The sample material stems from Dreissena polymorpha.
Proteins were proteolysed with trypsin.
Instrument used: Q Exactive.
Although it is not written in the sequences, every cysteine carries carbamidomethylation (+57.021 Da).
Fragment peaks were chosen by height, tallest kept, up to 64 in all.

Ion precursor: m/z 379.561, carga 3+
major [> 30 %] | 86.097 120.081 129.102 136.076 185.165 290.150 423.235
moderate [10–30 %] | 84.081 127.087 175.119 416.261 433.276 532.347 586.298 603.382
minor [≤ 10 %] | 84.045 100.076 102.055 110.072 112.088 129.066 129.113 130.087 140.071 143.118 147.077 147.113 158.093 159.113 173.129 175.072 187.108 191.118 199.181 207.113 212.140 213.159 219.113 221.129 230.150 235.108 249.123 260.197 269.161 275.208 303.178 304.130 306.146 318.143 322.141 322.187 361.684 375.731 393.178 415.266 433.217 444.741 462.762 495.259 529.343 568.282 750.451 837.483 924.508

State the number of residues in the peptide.
Residue count: 11.

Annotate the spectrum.
147.113 is y1 +K | 275.208 is y2 +K | 433.276 is y4 +GT | 532.347 is y5 +V | 603.382 is y6 +A | 750.451 is y7 +F | 375.731 is y7 2+ | 837.483 is y8 +S | 924.508 is y9 +S | 462.762 is y9 2+ | 213.159 is b2 +IV | 129.102 is y1-H2O | 130.087 is y1-NH3 | 415.266 is y4-H2O | 185.165 is a2 | 304.130 is internal SSF-H2O | 306.146 is internal SFA | 322.141 is internal SSF | 393.178 is internal SSFA | 84.081 is imm(K-NH3) | 86.097 is imm(L/I) | 120.081 is imm(F)

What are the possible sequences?
IVSSFAVGTKK 0.99